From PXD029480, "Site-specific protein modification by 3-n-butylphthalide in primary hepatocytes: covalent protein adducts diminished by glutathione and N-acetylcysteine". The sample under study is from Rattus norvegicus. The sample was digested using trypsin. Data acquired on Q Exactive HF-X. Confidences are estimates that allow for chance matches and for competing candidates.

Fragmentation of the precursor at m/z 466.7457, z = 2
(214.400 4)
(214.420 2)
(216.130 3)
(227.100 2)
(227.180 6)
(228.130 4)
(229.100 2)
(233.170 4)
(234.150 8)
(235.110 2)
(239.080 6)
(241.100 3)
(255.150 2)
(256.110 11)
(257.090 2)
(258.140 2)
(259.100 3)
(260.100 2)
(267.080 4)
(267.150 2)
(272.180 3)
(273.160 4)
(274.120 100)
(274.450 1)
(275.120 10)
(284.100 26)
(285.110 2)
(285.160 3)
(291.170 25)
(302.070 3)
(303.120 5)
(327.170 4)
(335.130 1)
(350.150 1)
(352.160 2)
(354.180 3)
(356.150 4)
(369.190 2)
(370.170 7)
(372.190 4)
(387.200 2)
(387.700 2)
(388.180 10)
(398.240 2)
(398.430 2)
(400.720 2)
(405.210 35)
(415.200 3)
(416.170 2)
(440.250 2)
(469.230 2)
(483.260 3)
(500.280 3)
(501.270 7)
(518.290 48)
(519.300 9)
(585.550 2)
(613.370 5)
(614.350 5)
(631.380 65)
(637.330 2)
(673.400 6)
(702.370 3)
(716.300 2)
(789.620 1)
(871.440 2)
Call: DWILNGSK
Estimated confidence: very high, 98%
PTMs: none | Formula: C42H65N11O13 | Theoretical neutral mass: 931.4763 Da | Mass error: +0.6 ppm | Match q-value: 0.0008 | Termini: one end was not made by the enzyme
Interpreted peaks: y3 = 291.170, y4 = 405.210, y5 = 518.290, y6 = 631.380, b3 = 415.200, y3-H2O = 273.160, y4-NH3 = 388.180, y5-H2O = 500.280, y5-NH3 = 501.270, y6-H2O = 613.370, y6-NH3 = 614.350, y7-NH3²⁺ = 400.720, b2-H2O = 284.100, a2 = 274.120, a3 = 387.200, internal LNGS = 372.190, internal ILNG = 398.240